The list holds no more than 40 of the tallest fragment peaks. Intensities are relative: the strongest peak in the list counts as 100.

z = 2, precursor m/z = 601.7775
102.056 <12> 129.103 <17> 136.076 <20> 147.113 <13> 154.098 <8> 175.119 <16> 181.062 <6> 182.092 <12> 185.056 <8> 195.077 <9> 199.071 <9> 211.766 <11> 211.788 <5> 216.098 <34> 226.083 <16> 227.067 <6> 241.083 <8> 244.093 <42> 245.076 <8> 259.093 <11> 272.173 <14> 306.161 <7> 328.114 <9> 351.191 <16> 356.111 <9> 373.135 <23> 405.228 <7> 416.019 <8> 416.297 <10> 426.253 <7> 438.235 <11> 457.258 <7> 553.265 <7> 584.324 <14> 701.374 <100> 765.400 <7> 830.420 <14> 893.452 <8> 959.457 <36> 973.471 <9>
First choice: NEEEPFANPR
Match confidence: 99%
Formula: C51H75N15O19
Calculated mass: 1201.5364 Da
Precursor mass error: +3.4 ppm
Backbone bonds with an ion: 6 of 9
Neutral mass: 1201.540 Da
Order not fixed by the main ion series: N1-E2, P5-F6, A7-N8
Interpreted peaks:
102.056 <12>[imm(E)] 129.103 <17>[?] 136.076 <20>[?] 147.113 <13>[?] 154.098 <8>[?] 175.119 <16>[y1] 181.062 <6>[?] 182.092 <12>[?] 185.056 <8>[?] 195.077 <9>[?] 199.071 <9>[?] 211.766 <11>[?] 211.788 <5>[?] 216.098 <34>[a2] 226.083 <16>[b2-H2O] 227.067 <6>[b2-NH3] 241.083 <8>[EE-H2O internal] 244.093 <42>[b2] 245.076 <8>[?] 259.093 <11>[EE internal] 272.173 <14>[y2] 306.161 <7>[?] 328.114 <9>[?] 351.191 <16>[y6++] 356.111 <9>[b3-NH3] 373.135 <23>[b3] 405.228 <7>[?] 416.019 <8>[?] 416.297 <10>[?] 426.253 <7>[?] 438.235 <11>[?] 457.258 <7>[y4] 553.265 <7>[?] 584.324 <14>[?] 701.374 <100>[y6] 765.400 <7>[?] 830.420 <14>[y7] 893.452 <8>[?] 959.457 <36>[y8] 973.471 <9>[?]

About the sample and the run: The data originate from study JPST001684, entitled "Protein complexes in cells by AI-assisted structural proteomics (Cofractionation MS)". Taxonomy: Bacillus subtilis subsp. subtilis str. 168. Sample conditions: strain: 168. The peptides come from proteins digested with trypsin. The experiment used Q Exactive as its mass spectrometer.